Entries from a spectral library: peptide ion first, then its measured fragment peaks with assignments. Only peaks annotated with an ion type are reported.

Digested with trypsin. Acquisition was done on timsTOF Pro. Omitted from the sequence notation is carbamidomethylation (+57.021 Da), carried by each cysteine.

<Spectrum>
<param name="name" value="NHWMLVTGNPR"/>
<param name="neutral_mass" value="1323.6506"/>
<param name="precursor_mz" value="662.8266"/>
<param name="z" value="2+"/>
<mz>235.082 252.107 255.142 421.151 438.184 443.234 544.275 552.203 569.221 605.802 643.348 653.809 654.309 682.302 756.432 781.371 887.467 1073.545</mz>
<intensity>7 35 4 8 40 13 24 5 25 7 35 7 28 9 51 4 100 76</intensity>
<ann>"b2-NH3+" "b2+" "y2-NH3+" "b3-NH3+" "b3+" "y4+" "y5+" "b4-NH3+" "b4+" "y10++" "y6+" "parent-H2O++" "parent-NH3++" "b5+" "y7+" "b6+" "y8+" "y9+"</ann>
</Spectrum>
Probability correct: 0.99